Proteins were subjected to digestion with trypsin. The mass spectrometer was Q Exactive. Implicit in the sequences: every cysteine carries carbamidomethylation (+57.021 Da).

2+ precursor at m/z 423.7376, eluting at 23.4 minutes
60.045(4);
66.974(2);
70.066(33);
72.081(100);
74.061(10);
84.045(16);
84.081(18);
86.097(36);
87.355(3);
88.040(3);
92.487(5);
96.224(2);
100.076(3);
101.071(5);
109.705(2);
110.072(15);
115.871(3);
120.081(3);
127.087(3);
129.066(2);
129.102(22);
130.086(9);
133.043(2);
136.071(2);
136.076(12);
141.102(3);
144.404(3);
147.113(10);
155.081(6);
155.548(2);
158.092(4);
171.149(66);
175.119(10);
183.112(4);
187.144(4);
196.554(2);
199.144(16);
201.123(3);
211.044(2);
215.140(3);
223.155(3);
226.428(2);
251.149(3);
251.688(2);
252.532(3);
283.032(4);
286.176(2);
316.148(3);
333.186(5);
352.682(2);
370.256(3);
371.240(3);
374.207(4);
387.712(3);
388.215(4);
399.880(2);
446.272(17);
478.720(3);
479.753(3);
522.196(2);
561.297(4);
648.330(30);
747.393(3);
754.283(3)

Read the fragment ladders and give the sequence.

The precursor m/z of 423.7376 at charge 2+ translates to a neutral mass of 845.461 Da.

y ions in order from the C-terminus, measured from water plus a proton (19.018):
y1 175.119: +156.101 = R
y3 333.186: +158.067 = a gap (could be A + S, or G + T, in either order)
y4 446.272: +113.086 = L/I
y5 561.297: +115.025 = D
y6 648.330: +87.033 = S
y7 747.393: +99.063 = V
MH+ - last y ion: 99.07 = V

Here is the b series, read from the N-terminus and starting from a proton (1.007):
b2 199.144: +198.137 = a mass that would fit V + V
b3 286.176: +87.032 = S

Result: VVSDL[158.067 Da]R, incomplete where a mass is shown. Each L may be isoleucine.

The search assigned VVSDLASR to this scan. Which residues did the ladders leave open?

158.067: AS, 158.069 by calculation
Its calculated mass is 845.461 Da, and the precursor gives 845.461.

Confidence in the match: confident
Fragment annotation:
  175.12 y1
  333.19 y3
  446.27 y4
  561.30 y5
  648.33 y6
  747.39 y7
  374.21 y7²⁺
  199.14 b2
  286.18 b3
  158.09 y1-NH3
  171.15 a2
  316.15 internal SDL
  60.05 immonium S
  72.08 immonium V
  86.10 immonium L/I
  88.04 immonium D